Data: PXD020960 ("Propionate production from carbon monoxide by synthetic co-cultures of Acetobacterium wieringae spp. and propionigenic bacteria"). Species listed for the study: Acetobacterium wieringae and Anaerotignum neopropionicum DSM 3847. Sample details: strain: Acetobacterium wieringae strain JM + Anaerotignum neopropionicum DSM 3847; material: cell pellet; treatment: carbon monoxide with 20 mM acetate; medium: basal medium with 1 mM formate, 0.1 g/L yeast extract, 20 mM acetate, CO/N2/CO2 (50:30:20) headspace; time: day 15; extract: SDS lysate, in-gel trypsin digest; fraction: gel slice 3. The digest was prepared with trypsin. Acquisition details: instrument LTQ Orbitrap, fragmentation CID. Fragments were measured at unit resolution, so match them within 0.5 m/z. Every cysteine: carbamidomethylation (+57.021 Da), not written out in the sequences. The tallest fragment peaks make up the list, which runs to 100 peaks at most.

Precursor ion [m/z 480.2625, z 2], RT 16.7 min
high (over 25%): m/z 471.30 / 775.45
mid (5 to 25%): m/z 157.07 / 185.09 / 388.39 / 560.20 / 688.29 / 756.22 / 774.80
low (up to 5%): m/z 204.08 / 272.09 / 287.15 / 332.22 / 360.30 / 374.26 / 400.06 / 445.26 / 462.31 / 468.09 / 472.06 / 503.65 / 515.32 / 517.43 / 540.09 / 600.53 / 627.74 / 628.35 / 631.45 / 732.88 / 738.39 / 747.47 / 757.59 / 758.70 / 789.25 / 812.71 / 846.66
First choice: AISGADLQGK
How sure: 99%
Mods: none; Precursor error: +2.2 ppm; Matched intensity: 83%; Protein match: V-type proton ATPase subunit E (atpE, A0A136WD25); Protein positions: 63-72; Species: Anaerotignum neopropionicum; Order not fixed by the main ion series: A1-I2, L7-Q8, G9-K10
Ion assignments: 157.07 a2; 185.09 b2; 204.08 y2; 388.39 y8 2+; 400.06 b5; 445.26 y4; 471.30 p-H2O 2+; 560.20 y5; 631.45 y6; 688.29 y7; 756.22 b8; 775.45 y8